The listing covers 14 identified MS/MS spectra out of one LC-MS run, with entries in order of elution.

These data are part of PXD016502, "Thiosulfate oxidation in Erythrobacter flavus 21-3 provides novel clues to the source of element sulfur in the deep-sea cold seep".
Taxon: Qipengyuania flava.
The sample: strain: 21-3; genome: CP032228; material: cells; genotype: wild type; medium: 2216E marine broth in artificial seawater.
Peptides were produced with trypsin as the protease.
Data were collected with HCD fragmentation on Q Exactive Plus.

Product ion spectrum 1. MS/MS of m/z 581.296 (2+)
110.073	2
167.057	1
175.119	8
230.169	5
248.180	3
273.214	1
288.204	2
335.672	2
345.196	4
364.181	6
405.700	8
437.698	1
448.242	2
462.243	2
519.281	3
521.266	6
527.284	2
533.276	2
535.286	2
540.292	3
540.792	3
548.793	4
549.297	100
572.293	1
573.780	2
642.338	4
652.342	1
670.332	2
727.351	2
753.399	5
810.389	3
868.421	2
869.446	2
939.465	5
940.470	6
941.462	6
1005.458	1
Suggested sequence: [+229.1629]-DTSHGM[+15.9949]IR
Chance of being right: 0.90
Explained intensity: 70%; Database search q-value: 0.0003; Protein's organism: Qipengyuania flava
Peak identities: 110.073 (imm. H) | 175.119 (y1) | 230.169 (tag ion) | 288.204 (y2) | 335.672 (b4++) | 345.196 (b1) | 364.181 (b5++) | 437.698 (b6++) | 533.276 (b3) | 549.297 (p-CH4SO++) | 572.293 (p-H2O++) | 642.338 (a4) | 670.332 (b4) | 727.351 (b5) | 753.399 (y7-CH4SO) | 810.389 (b6-CH4SO)

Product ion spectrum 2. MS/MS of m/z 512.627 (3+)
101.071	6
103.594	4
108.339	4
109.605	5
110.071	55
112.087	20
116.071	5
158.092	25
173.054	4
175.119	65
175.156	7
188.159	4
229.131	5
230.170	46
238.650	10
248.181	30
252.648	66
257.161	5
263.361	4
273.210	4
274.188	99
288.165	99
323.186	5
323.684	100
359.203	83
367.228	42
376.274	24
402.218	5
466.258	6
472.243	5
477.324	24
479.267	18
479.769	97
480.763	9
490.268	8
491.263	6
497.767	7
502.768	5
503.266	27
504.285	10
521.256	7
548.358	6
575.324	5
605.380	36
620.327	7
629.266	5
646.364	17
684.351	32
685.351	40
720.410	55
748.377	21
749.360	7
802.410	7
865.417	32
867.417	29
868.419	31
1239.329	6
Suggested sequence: [+229.1629]-HHAAAVDGATK[+229.1629]
Chance of being right: 0.99
Explained intensity: 48%; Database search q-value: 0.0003; Protein's organism: Qipengyuania flava
Peak identities: 110.071 (imm. H) | 173.054 (int. DG) | 230.170 (tag ion) | 252.648 (b2++) | 288.165 (b3++) | 323.684 (b4++) | 359.203 (b5++) | 367.228 (b1) | 376.274 (y1) | 477.324 (y2) | 504.285 (b2) | 548.358 (y3) | 575.324 (b3) | 605.380 (y4) | 646.364 (b4) | 720.410 (y5)

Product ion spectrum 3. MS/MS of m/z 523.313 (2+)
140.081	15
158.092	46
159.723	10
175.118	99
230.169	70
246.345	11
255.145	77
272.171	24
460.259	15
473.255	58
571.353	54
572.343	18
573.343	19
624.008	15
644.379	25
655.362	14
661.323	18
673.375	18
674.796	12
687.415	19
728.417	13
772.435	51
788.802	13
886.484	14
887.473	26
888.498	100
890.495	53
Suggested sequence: [+229.1629]-ETIAQVR
Chance of being right: 0.90
Explained intensity: 38%; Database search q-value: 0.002
Peak identities: 158.092 (y1-NH3) | 175.118 (y1) | 230.169 (tag ion) | 460.259 (b2) | 573.343 (b3) | 644.379 (b4) | 687.415 (y6) | 772.435 (b5)

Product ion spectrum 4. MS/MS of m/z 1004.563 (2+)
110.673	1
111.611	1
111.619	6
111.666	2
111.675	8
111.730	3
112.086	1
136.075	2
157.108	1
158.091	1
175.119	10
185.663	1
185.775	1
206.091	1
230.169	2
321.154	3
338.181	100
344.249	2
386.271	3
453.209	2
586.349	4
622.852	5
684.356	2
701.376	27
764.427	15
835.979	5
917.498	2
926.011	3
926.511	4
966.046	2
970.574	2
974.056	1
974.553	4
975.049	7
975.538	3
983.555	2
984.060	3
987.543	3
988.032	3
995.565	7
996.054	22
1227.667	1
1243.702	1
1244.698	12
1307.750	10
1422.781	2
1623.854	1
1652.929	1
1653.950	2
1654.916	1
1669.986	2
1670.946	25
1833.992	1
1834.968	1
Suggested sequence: [+229.1629]-RAEDK[+229.1629]ADLVVDYR
Chance of being right: 0.99
Explained intensity: 78%; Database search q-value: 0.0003; Protein's organism: Qipengyuania flava
Peak identities: 112.086 (imm. R-NH3) | 136.075 (imm. Y) | 157.108 (y1-H2O) | 158.091 (y1-NH3) | 175.119 (y1) | 230.169 (tag ion) | 321.154 (y2-NH3) | 338.181 (y2) | 386.271 (b1) | 453.209 (y3) | 586.349 (b3) | 622.852 (b7++) | 684.356 (b4-NH3) | 701.376 (b4) | 764.427 (y6) | 835.979 (b11++) | 995.565 (p-H2O++) | 996.054 (p-NH3++) | 1227.667 (b7-NH3) | 1244.698 (b7) | 1307.750 (y9) | 1422.781 (y10) | 1652.929 (b11-H2O) | 1670.946 (b11) | 1833.992 (b12)

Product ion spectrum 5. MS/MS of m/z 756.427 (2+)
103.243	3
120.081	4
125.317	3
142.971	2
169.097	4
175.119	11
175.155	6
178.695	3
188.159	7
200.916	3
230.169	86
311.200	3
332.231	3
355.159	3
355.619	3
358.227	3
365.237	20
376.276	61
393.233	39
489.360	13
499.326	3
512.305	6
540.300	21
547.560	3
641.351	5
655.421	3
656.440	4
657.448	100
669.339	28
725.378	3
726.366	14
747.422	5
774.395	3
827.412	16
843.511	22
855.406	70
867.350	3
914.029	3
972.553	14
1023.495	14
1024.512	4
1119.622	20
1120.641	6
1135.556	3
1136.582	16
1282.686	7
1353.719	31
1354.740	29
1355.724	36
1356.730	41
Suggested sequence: [+229.1629]-YFEGEPAIK[+229.1629]
Chance of being right: 0.99
Explained intensity: 71%; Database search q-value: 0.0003; Protein's organism: Qipengyuania flava
Peak identities: 120.081 (imm. F) | 169.097 (int. PA) | 230.169 (tag ion) | 355.159 (int. GEPA) | 365.237 (a1) | 376.276 (y1) | 393.233 (b1) | 489.360 (y2) | 512.305 (a2) | 540.300 (b2) | 641.351 (a3) | 657.448 (y4) | 669.339 (b3) | 726.366 (b4) | 747.422 (p-H2O++) | 827.412 (a5) | 843.511 (y6) | 855.406 (b5) | 972.553 (y7) | 1023.495 (b7) | 1119.622 (y8) | 1136.582 (b8)

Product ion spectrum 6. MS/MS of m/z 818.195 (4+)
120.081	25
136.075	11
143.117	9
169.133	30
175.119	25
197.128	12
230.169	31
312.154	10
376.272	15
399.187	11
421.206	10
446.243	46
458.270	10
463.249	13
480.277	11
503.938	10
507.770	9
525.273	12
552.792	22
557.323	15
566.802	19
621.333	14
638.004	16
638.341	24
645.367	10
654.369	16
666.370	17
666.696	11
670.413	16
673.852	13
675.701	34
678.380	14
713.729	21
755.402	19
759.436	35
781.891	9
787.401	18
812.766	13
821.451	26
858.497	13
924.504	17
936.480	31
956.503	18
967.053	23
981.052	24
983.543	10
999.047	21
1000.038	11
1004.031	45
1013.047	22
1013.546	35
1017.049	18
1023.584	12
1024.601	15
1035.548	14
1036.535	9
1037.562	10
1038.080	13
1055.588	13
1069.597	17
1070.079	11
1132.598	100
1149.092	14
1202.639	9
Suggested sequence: [+229.1629]-GYRPAVM[+15.9949]NRPADAPIGLIPVDSLYSPVR
Chance of being right: 0.90
Explained intensity: 46%; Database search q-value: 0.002; Protein's organism: Qipengyuania flava
Peak identities: 136.075 (imm. Y) | 175.119 (y1) | 230.169 (tag ion) | 312.154 (int. PVD) | 399.187 (int. PVDS) | 458.270 (y4) | 463.249 (b10+++) | 525.273 (b12+++) | 566.802 (y10++) | 621.333 (y5) | 638.004 (b16+++) | 638.341 (b16+++ iso1) | 675.701 (b17+++) | 787.401 (b12++) | 821.451 (y7) | 936.480 (y8) | 956.503 (b16++) | 1004.031 (b17-H2O++) | 1013.047 (b17++) | 1013.546 (b17++ iso1) | 1035.548 (y9) | 1069.597 (b18++) | 1132.598 (y10)

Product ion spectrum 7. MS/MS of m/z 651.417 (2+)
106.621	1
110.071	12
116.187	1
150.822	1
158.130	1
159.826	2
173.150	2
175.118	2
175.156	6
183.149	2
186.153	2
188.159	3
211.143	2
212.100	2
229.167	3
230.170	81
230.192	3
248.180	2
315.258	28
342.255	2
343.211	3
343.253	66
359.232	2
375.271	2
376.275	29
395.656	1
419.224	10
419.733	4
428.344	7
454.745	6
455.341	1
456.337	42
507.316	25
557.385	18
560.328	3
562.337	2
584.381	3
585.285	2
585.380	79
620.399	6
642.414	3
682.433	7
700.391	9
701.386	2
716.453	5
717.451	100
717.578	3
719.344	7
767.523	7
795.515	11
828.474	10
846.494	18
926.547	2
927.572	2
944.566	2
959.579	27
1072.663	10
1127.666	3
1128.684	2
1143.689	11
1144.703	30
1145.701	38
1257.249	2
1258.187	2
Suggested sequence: [+229.1629]-LLEPIMK[+229.1629]
Chance of being right: 0.99
Explained intensity: 71%; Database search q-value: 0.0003; Protein's organism: Qipengyuania flava
Peak identities: 183.149 (int. PI-CO) | 211.143 (int. PI) | 230.170 (tag ion) | 315.258 (a1) | 343.253 (b1) | 359.232 (y4++) | 376.275 (y1) | 428.344 (a2) | 456.337 (b2) | 507.316 (y2) | 557.385 (a3) | 585.380 (b3) | 620.399 (y3) | 642.414 (p-H2O++) | 682.433 (b4) | 717.451 (y4) | 767.523 (a5) | 795.515 (b5) | 846.494 (y5) | 959.579 (y6)

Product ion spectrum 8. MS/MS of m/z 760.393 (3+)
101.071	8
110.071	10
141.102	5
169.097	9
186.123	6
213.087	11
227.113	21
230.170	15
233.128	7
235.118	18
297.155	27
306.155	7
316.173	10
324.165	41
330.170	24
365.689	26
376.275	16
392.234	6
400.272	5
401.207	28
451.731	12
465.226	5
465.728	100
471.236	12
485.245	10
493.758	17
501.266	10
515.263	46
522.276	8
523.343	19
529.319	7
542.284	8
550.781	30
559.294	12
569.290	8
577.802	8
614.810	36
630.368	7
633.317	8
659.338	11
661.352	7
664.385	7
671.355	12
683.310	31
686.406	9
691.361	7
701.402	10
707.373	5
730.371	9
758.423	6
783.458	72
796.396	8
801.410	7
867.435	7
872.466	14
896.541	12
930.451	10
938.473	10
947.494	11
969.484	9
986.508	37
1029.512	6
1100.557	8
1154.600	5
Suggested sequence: [+229.1629]-EYHAAEVAQLAALPDFPHA
Chance of being right: 0.99
Explained intensity: 57%; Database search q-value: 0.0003
Peak identities: 101.071 (imm. Q) | 110.071 (imm. H) | 213.087 (int. PD) | 227.113 (y2) | 230.170 (tag ion) | 235.118 (int. PH) | 306.155 (y3-H2O) | 324.165 (y3) | 330.170 (b3++) | 365.689 (b4++) | 401.207 (b5++) | 465.728 (b6++) | 471.236 (y4) | 515.263 (b7++) | 522.276 (b2) | 550.781 (b8++) | 614.810 (b9++) | 659.338 (b3) | 671.355 (b10++) | 683.310 (y6) | 730.371 (b4) | 796.396 (y7) | 801.410 (b5) | 867.435 (y8) | 930.451 (b6) | 938.473 (y9) | 1029.512 (b7) | 1100.557 (b8)

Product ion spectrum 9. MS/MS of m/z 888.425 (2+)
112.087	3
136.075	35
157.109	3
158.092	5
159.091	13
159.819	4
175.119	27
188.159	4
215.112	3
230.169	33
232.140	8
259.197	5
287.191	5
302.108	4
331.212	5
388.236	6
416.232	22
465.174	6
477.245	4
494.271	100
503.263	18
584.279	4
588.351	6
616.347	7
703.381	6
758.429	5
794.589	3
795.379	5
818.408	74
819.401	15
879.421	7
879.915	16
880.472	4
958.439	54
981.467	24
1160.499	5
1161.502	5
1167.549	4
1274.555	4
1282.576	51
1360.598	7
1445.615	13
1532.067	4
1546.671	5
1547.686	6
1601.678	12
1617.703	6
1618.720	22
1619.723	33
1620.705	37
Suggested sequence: [+229.1629]-GESLSDYWDYVGR
Chance of being right: 0.99
Explained intensity: 75%; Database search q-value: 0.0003; Protein's organism: Qipengyuania flava
Peak identities: 112.087 (imm. R-NH3) | 136.075 (imm. Y) | 157.109 (y1-H2O) | 158.092 (y1-NH3) | 159.091 (imm. W) | 175.119 (y1) | 215.112 (y2-NH3) | 230.169 (tag ion) | 232.140 (y2) | 259.197 (a1) | 287.191 (b1) | 331.212 (y3) | 388.236 (a2) | 416.232 (b2) | 465.174 (int. DYW) | 477.245 (y4-NH3) | 494.271 (y4) | 503.263 (b3) | 588.351 (a4) | 616.347 (b4) | 703.381 (b5) | 795.379 (y6) | 818.408 (b6) | 879.421 (p-H2O++) | 879.915 (p-NH3++) | 958.439 (y7) | 981.467 (b7) | 1160.499 (y9) | 1161.502 (y9 iso1) | 1167.549 (b8) | 1282.576 (b9)

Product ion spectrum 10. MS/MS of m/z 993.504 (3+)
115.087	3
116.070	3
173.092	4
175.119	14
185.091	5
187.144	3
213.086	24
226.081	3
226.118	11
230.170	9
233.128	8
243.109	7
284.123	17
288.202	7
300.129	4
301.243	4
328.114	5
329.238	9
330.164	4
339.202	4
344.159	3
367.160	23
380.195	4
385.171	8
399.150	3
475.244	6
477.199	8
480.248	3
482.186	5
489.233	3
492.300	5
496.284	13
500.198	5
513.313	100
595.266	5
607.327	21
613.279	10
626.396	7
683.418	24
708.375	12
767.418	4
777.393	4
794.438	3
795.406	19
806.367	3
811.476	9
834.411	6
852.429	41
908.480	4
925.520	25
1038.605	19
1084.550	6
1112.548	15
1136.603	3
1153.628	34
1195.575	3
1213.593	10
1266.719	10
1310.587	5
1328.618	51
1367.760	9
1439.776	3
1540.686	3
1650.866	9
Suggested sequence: [+229.1629]-VYDTSGPYTDPDATIDINQGLPQLR
Chance of being right: 0.99
Explained intensity: 86%; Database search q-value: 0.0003; Protein's organism: Qipengyuania flava
Peak identities: 173.092 (int. AT) | 175.119 (y1) | 185.091 (int. DP-CO) | 213.086 (int. DP) | 226.118 (int. PQ) | 230.170 (tag ion) | 243.109 (int. NQ) | 284.123 (int. PDA) | 288.202 (y2) | 300.129 (int. NQG) | 301.243 (a1) | 328.114 (int. DPD) | 329.238 (b1) | 330.164 (int. TID) | 339.202 (int. LPQ) | 385.171 (int. PDAT) | 399.150 (int. DPDA) | 477.199 (int. PYTD) | 492.300 (b2) | 496.284 (y4-NH3) | 513.313 (y4) | 607.327 (b3) | 613.279 (int. PDATID) | 626.396 (y5) | 683.418 (y6) | 708.375 (b4) | 777.393 (b5-H2O) | 795.406 (b5) | 811.476 (y7) | 834.411 (b6-H2O) | 852.429 (b6) | 925.520 (y8) | 1038.605 (y9) | 1084.550 (a8) | 1112.548 (b8) | 1136.603 (y10-NH3) | 1153.628 (y10) | 1195.575 (b9-H2O) | 1213.593 (b9) | 1266.719 (y11) | 1328.618 (b10) | 1367.760 (y12) | 1540.686 (b12) | 1650.866 (y15)

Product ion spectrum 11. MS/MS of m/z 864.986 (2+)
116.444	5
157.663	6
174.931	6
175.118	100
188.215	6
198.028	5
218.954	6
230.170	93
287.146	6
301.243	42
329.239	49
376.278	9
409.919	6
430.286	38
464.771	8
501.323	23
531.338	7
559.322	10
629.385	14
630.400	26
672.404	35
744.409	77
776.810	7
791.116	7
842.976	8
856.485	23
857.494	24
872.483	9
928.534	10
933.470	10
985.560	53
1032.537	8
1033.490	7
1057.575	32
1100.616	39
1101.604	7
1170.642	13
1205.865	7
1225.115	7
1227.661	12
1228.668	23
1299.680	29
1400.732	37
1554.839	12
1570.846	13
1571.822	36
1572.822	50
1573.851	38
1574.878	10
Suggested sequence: [+229.1629]-VTAQDLAELGVIDR
Chance of being right: 0.99
Explained intensity: 72%; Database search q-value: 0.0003; Protein's organism: Qipengyuania flava
Peak identities: 175.118 (y1) | 230.170 (tag ion) | 301.243 (a1) | 329.239 (b1) | 430.286 (b2) | 501.323 (b3) | 559.322 (y5) | 629.385 (b4) | 672.404 (y6) | 744.409 (b5) | 856.485 (p-NH3++) | 857.494 (b6) | 872.483 (y8) | 928.534 (b7) | 985.560 (y9) | 1057.575 (b8) | 1100.616 (y10) | 1170.642 (b9) | 1227.661 (b10) | 1228.668 (y11) | 1299.680 (y12) | 1400.732 (y13) | 1554.839 (b13)

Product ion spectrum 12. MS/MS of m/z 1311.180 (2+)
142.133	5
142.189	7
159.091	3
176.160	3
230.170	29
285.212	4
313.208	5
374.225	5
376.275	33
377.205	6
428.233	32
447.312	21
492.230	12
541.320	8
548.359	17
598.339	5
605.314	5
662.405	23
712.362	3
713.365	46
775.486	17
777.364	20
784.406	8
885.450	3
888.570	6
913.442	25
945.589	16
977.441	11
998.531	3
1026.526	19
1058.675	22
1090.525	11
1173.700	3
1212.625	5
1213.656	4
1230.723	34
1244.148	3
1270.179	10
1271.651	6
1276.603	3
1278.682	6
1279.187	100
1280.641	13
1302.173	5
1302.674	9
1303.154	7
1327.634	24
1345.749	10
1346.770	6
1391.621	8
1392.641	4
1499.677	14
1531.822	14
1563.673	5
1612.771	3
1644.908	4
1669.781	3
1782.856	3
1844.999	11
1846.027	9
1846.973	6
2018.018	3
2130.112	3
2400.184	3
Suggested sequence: [+229.1629]-M[+15.9949]DLGDAEIWDGDLGLLNTAK[+229.1629]
Chance of being right: 0.99
Explained intensity: 71%; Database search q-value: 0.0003
Peak identities: 159.091 (imm. W) | 230.170 (tag ion) | 376.275 (y1) | 377.205 (b1) | 428.233 (b2-CH4SO) | 447.312 (y2) | 492.230 (b2) | 541.320 (b3-CH4SO) | 548.359 (y3) | 598.339 (b4-CH4SO) | 605.314 (b3) | 662.405 (y4) | 713.365 (b5-CH4SO) | 775.486 (y5) | 777.364 (b5) | 784.406 (b6-CH4SO) | 888.570 (y6) | 913.442 (b7-CH4SO) | 945.589 (y7) | 977.441 (b7) | 1026.526 (b8-CH4SO) | 1058.675 (y8) | 1090.525 (b8) | 1173.700 (y9) | 1230.723 (y10) | 1276.603 (b9) | 1302.173 (p-H2O++) | 1302.674 (p-NH3++) | 1327.634 (b10-CH4SO) | 1345.749 (y11) | 1391.621 (b10) | 1499.677 (b12-CH4SO) | 1531.822 (y12) | 1563.673 (b12) | 1612.771 (b13-CH4SO) | 1644.908 (y13) | 1669.781 (b14-CH4SO) | 1844.999 (y15) | 2130.112 (y18)

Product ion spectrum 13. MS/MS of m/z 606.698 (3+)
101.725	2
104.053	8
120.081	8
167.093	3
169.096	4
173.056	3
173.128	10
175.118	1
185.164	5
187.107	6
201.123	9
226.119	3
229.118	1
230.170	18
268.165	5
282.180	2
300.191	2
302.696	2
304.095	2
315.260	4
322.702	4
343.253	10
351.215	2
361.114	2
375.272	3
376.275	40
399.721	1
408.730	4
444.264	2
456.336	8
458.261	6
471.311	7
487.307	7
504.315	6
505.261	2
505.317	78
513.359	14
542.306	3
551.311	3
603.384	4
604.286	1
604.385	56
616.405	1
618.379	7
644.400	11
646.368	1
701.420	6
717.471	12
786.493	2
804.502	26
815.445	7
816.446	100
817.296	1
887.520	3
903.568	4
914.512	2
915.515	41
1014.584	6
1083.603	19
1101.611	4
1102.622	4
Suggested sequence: [+229.1629]-ILGMGDVVSLVEK[+229.1629]
Chance of being right: 0.99
Explained intensity: 85%; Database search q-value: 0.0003; Protein's organism: Qipengyuania flava
Peak identities: 104.053 (imm. M) | 169.096 (int. VS-H2O) | 173.056 (int. GD) | 173.128 (int. SL-CO) | 187.107 (int. VS) | 201.123 (int. SL) | 229.118 (int. VE) | 230.170 (tag ion) | 282.180 (int. VSL-H2O) | 300.191 (int. VSL) | 302.696 (y3++) | 304.095 (int. MGD) | 315.260 (a1) | 343.253 (b1) | 361.114 (int. GMGD) | 376.275 (y1) | 456.336 (b2) | 487.307 (y2-H2O) | 505.317 (y2) | 513.359 (b3) | 604.385 (y3) | 616.405 (a4) | 644.400 (b4) | 701.420 (b5) | 717.471 (y4) | 786.493 (y5-H2O) | 804.502 (y5) | 816.446 (b6) | 887.520 (a7) | 903.568 (y6) | 915.515 (b7) | 1014.584 (b8) | 1083.603 (b9-H2O) | 1101.611 (b9) | 1102.622 (b9 iso1)

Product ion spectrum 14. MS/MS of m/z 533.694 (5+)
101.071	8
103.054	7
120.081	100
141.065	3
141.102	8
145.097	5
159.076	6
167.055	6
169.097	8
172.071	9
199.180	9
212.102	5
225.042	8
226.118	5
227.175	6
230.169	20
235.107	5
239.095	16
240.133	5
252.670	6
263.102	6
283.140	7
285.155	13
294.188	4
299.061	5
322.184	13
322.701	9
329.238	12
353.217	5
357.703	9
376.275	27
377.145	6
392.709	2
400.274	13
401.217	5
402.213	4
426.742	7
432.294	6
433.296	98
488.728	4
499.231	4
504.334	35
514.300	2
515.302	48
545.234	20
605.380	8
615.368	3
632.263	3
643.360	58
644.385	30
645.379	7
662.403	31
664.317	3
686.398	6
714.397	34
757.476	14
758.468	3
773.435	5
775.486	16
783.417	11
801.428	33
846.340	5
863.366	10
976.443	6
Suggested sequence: [+229.1629]-VADQASPAGGFDFGNLLLGTAGK[+229.1629]
Chance of being right: 0.99
Explained intensity: 80%; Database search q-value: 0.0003
Peak identities: 101.071 (imm. Q) | 120.081 (imm. F) | 141.065 (int. AS-H2O) | 141.102 (int. PA-CO) | 159.076 (int. AS) | 169.097 (int. PA) | 172.071 (int. GN) | 199.180 (int. LL-CO) | 226.118 (int. PAG) | 227.175 (int. LL) | 230.169 (tag ion) | 235.107 (int. FD-CO) | 252.670 (y3++) | 263.102 (int. FD) | 283.140 (int. PAGG) | 285.155 (int. GNL) | 294.188 (y4-H2O++) | 322.701 (y5-H2O++) | 329.238 (b1) | 376.275 (y1) | 377.145 (int. GGFD) | 400.274 (b2) | 433.296 (y2) | 504.334 (y3) | 515.302 (b3) | 545.234 (int. PAGGFD) | 605.380 (y4) | 615.368 (a4) | 643.360 (b4) | 645.379 (y5-NH3) | 662.403 (y5) | 686.398 (a5) | 714.397 (b5) | 757.476 (y6-H2O) | 773.435 (a6) | 775.486 (y6) | 783.417 (b6-H2O) | 801.428 (b6)